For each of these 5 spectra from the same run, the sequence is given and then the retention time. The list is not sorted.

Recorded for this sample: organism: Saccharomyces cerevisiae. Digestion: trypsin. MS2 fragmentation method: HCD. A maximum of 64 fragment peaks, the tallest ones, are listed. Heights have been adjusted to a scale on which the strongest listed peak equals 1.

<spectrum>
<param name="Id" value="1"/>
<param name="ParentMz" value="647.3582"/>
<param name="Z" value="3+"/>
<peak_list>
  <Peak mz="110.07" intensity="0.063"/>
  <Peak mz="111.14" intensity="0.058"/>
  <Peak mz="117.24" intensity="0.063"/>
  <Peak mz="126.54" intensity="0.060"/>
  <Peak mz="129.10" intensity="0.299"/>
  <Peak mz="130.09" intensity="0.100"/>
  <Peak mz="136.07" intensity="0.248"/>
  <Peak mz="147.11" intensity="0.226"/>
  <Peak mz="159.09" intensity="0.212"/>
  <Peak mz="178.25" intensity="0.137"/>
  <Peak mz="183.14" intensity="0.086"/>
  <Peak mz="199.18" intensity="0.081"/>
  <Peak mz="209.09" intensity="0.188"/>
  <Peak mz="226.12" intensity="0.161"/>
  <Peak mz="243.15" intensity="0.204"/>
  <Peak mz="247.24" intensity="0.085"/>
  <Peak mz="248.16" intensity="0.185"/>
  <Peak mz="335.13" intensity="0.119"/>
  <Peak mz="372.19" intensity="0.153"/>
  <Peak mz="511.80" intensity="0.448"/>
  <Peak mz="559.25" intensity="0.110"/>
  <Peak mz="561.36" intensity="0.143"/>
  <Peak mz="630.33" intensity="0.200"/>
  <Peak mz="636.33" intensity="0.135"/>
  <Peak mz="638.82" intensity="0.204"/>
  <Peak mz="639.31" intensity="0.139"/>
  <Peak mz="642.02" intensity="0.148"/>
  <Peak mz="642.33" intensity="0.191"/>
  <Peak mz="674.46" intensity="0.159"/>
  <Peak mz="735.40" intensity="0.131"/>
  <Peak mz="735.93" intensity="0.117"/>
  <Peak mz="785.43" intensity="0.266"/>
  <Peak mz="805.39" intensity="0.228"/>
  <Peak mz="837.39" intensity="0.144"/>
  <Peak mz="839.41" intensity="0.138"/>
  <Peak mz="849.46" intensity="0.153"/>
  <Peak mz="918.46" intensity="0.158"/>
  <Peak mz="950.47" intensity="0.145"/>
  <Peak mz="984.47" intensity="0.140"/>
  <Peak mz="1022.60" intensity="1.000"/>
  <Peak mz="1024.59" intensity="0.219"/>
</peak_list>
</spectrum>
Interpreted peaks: 147.11 [y1], 248.16 [y2], 561.36 [y5], 1022.60 [y9], 511.80 [y9++], 735.40 [y13++], 849.46 [y15++], 243.15 [b2], 372.19 [b3], 805.39 [b7], 918.46 [b8], 129.10 [y1-H2O], 130.09 [y1-NH3], 226.12 [b2-NH3], 335.13 [internal-NGY], 110.07 [H immonium], 136.07 [Y immonium]
ID: NKEVNGYIPNHLISLTK (99%)
Eluted at 79.9 min

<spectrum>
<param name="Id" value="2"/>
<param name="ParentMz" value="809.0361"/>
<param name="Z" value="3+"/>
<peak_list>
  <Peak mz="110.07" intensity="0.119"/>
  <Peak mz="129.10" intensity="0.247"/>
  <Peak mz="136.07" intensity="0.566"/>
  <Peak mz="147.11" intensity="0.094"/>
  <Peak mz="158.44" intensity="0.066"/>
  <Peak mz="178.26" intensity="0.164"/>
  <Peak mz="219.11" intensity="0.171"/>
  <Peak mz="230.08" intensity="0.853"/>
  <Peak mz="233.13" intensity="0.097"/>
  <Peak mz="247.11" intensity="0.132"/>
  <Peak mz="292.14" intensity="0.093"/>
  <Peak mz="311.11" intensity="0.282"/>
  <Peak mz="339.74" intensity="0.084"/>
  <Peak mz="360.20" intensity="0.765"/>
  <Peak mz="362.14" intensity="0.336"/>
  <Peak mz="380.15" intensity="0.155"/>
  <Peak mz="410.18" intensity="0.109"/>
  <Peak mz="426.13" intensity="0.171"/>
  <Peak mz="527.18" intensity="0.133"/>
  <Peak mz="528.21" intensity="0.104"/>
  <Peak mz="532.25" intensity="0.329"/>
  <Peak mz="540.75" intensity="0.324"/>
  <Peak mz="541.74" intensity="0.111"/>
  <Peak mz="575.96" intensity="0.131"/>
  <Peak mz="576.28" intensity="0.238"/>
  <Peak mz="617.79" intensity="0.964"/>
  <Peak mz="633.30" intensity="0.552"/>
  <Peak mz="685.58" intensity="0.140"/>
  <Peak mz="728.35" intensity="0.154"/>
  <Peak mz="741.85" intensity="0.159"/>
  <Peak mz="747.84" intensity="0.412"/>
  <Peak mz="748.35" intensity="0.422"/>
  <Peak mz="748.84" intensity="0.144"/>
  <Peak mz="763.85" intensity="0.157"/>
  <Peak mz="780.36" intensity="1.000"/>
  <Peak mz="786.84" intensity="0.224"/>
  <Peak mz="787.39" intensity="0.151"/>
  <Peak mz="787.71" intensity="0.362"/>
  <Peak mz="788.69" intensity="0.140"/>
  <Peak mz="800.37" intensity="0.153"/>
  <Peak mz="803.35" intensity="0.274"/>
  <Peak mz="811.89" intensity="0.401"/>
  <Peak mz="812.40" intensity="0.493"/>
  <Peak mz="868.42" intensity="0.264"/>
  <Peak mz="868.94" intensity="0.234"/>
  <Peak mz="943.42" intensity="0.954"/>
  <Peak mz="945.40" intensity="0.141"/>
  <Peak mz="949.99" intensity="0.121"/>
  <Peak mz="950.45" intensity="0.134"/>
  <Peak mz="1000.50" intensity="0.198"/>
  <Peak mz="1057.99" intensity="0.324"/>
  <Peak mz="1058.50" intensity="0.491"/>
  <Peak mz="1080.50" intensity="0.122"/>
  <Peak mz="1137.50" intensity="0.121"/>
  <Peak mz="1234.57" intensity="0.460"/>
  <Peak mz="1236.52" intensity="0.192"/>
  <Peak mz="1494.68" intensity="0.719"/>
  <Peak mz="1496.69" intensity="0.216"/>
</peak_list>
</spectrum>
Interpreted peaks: 360.20 [y4], 532.25 [y6], 633.30 [y7], 780.36 [y8], 943.42 [y9], 1080.50 [y10], 540.75 [y10++], 1137.50 [y11], 1234.57 [y12], 617.79 [y12++], 1494.68 [y14], 747.84 [y14++], 811.89 [y15++], 868.42 [y16++], 1000.50 [y18++], 1057.99 [y19++], 311.11 [b2], 426.13 [b3], 527.18 [b4], 741.85 [b12++], 247.11 [b2-CH4SO], 362.14 [b3-CH4SO], 787.71 [p-CH4SO+++], 803.35 [p-NH3+++], 110.07 [H immonium], 136.07 [Y immonium], 748.35 [y14++ M+1], 812.40 [y15++ M+1]
ID: YM(+15.99)DTYLKPYPGHYFTGDGAGR (99%)
Eluted at 76.5 min

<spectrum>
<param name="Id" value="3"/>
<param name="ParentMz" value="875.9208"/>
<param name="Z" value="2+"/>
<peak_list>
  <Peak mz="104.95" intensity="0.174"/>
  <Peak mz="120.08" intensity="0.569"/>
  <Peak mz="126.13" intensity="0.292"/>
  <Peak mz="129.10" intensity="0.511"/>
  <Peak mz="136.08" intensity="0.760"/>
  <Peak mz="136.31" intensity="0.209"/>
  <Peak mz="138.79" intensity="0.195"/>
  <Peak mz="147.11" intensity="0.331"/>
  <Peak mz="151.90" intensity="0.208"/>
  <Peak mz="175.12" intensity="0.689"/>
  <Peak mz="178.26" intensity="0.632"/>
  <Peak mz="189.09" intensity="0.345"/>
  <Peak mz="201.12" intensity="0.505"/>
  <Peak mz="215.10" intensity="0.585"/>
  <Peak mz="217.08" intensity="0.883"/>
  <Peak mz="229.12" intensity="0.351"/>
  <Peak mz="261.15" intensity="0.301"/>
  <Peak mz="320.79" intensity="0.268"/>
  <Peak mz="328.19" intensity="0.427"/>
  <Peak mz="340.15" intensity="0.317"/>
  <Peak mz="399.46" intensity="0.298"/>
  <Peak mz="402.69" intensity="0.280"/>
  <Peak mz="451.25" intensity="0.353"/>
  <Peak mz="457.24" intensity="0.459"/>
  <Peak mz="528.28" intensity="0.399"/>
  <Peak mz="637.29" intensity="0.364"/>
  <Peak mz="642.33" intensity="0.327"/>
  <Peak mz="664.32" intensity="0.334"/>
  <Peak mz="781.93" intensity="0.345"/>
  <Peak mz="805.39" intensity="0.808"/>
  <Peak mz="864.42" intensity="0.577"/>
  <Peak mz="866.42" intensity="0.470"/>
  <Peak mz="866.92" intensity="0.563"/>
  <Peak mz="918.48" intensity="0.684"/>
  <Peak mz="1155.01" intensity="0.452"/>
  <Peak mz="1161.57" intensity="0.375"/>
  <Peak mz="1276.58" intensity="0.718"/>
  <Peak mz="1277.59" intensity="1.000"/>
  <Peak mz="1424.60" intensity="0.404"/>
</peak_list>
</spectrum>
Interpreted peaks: 147.11 [y1], 457.24 [y3], 528.28 [y4], 642.33 [y5], 805.39 [y6], 918.48 [y7], 1161.57 [y9], 1276.58 [y10], 215.10 [b2], 328.19 [b3], 129.10 [y1-H2O], 1277.59 [b11-NH3], 866.92 [p-H2O++], 201.12 [internal-DL-CO], 229.12 [internal-DL], 120.08 [F immonium], 136.08 [Y immonium]
ID: VDLFDNEIYNAYFK (99%)
Eluted at 107.2 min

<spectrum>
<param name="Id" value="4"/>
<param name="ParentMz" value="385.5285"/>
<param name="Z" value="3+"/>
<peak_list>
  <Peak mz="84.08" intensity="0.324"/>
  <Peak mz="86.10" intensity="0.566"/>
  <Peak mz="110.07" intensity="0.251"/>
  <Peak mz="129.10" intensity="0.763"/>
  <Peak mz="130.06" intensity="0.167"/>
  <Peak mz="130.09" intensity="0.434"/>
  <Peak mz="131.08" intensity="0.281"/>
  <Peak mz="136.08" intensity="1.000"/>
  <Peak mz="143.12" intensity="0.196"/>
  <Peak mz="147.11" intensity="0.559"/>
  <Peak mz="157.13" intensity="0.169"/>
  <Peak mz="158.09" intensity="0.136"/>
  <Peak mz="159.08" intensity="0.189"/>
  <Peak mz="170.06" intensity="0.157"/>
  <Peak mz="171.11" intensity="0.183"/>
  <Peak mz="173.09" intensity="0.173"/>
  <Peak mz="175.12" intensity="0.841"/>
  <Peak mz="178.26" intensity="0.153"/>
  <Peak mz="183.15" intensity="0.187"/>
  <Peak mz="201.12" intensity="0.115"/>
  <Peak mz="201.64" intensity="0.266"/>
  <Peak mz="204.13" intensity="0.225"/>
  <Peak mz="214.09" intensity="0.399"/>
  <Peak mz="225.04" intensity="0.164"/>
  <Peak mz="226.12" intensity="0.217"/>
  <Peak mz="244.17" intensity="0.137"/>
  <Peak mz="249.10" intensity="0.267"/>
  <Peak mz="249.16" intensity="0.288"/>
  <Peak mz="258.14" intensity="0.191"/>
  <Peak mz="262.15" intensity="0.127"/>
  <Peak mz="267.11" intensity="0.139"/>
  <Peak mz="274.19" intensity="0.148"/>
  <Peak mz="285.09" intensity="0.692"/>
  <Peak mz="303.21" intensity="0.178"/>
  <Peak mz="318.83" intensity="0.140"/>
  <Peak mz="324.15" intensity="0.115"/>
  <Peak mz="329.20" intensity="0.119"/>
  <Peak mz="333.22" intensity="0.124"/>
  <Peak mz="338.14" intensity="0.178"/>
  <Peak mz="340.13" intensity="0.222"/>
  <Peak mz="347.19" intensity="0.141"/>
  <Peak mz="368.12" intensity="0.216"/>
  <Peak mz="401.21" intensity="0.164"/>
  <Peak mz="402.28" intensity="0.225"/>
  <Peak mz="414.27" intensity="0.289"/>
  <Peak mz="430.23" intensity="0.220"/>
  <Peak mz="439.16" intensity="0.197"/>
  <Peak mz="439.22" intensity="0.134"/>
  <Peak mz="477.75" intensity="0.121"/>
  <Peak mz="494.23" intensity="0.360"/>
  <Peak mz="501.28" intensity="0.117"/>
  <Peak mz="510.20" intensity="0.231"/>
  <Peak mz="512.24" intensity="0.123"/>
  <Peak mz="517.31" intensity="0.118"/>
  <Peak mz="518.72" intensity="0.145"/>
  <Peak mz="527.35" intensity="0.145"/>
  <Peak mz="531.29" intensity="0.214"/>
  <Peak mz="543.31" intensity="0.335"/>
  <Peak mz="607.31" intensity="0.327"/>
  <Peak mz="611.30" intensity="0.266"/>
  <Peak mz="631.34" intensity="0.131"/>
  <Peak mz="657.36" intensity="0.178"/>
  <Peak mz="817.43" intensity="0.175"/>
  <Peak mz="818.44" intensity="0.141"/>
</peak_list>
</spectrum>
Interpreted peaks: 147.11 [y1], 303.21 [y2], 402.28 [y3], 201.64 [y3++], 517.31 [y4], 631.34 [y5], 817.43 [y6], 477.75 [y7++], 318.83 [y7+++], 338.14 [b3], 129.10 [y1-H2O], 130.09 [y1-NH3], 173.09 [a2], 84.08 [K-NH3 immonium], 110.07 [H immonium]
ID: AEHWNDVRK (99%)
Eluted at 45.3 min

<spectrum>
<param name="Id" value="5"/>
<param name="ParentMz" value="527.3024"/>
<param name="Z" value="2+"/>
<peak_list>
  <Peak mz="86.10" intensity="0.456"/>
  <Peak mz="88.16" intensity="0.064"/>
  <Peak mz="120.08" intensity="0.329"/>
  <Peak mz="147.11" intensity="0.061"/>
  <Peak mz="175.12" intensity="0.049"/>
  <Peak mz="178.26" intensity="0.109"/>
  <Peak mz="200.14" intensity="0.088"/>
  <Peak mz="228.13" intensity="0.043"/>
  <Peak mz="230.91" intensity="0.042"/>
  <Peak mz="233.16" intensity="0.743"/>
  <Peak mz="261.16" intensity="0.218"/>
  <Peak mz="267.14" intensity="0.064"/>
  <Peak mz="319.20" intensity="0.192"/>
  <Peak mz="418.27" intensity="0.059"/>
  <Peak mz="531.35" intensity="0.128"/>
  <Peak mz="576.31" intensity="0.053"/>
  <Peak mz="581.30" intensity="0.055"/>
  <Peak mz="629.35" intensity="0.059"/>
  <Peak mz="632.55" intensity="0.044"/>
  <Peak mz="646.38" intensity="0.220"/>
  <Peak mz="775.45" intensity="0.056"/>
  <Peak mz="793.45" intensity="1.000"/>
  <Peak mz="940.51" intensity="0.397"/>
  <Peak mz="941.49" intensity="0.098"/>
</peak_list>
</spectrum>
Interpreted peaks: 147.11 [y1], 319.20 [y3], 418.27 [y4], 531.35 [y5], 646.38 [y6], 793.45 [y7], 940.51 [y8], 261.16 [b2], 200.14 [y2-H2O], 629.35 [y6-NH3], 233.16 [a2], 86.10 [L/I immonium], 120.08 [F immonium]
ID: IFFDIVTAK (99%)
Eluted at 98.1 min